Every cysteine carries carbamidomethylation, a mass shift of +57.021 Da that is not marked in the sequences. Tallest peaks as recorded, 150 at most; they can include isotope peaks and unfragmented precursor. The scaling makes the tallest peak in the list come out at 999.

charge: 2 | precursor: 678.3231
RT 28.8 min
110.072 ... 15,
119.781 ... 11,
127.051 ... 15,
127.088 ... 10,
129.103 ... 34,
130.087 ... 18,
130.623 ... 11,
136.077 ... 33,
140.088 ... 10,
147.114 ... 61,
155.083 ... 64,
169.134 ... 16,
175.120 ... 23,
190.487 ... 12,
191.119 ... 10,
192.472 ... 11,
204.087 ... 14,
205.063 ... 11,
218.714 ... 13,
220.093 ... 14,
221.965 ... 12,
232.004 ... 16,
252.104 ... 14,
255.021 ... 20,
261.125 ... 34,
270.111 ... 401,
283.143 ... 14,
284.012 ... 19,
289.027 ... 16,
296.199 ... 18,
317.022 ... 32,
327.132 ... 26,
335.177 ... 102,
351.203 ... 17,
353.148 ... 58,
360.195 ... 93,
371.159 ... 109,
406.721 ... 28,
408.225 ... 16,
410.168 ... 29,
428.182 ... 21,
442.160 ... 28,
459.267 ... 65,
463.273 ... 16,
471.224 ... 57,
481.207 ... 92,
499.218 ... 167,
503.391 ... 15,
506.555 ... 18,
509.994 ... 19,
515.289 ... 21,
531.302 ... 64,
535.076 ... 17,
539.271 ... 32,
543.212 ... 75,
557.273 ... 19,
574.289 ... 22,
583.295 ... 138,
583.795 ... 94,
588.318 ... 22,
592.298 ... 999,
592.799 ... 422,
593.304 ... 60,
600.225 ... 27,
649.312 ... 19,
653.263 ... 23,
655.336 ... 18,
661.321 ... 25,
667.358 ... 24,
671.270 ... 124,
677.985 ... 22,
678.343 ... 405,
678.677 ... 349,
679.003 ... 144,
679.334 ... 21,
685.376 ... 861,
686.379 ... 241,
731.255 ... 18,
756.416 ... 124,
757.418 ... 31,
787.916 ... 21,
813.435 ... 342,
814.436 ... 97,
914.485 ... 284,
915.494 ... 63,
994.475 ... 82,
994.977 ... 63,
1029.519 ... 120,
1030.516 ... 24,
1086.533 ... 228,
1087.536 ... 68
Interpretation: GDPGDTGAPGPVGMK, firm
Modified residues: none
Chemical formula: C56H90N16O21S
Theoretical neutral mass: 1354.6187 Da
Matched intensity: 72%
Bonds covered: 11 of 14
Measured neutral mass: 1354.632 Da
Peak assignments: 592.298 y13^2+ | 685.376 y7 | 592.799 y13^2+ isotope | 270.111 b3 | 813.435 y9 | 914.485 y10 | 686.379 y7 isotope | 1086.533 y12 | 499.218 PGDTGA internal | 583.295 y13-18^2+ | 756.416 y8 | 671.270 b8 | 1029.519 y11 | 371.159 PGDT internal | 335.177 y3 | 814.436 y9 isotope | 583.795 y13-18^2+ isotope | 543.212 b6 | 1087.536 y12 isotope | 531.302 y5 | 155.083 PG internal | 915.494 y10 isotope | 147.114 y1 | 593.304 y13^2+ 2nd isotope | 129.103 y1-18 | 539.271 PGPVGM internal | 757.418 y8 isotope | 442.160 b5 | 600.225 b7 | 327.132 b4 | 1030.516 y11 isotope | 653.263 b8-18 | 588.318 y6 | 428.182 PGDTG internal | 130.087 y1-17 | 351.203 PGPV internal | 408.225 PGPVG internal | 283.143 GAPG internal | 252.104 b3-18 | 127.088 PG-28 internal

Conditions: This sample is of Homo sapiens origin. For digestion, trypsin was used. Precursor fragmentation: HCD.